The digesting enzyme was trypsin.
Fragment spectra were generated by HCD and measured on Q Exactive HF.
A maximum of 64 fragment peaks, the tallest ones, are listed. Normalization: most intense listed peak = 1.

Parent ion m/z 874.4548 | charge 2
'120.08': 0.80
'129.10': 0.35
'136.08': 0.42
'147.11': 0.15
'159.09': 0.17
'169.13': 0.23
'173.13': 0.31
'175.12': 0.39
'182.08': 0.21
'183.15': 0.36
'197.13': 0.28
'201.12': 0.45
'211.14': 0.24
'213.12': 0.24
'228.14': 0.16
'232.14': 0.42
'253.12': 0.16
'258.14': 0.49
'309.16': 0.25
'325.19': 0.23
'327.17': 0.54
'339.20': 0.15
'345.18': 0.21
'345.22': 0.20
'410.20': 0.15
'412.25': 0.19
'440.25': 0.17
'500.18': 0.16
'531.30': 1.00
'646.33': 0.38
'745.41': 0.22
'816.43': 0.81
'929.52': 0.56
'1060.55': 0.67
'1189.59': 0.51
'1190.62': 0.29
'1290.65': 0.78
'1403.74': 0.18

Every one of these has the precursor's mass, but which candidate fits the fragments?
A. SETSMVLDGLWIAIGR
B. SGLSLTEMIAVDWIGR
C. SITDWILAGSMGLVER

B

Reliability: 99%
Ion assignments: imm. W = 159.09, internal LS-CO = 173.13, y1 = 175.12, internal LS = 201.12, y2 = 232.14, b3 = 258.14, b4-H2O = 327.17, b4 = 345.18, y3 = 345.22, b5-H2O = 440.25, y4 = 531.30, y5 = 646.33, y6 = 745.41, y7 = 816.43, y8 = 929.52, y9 = 1060.55, y10 = 1189.59, y11 = 1290.65, y12 = 1403.74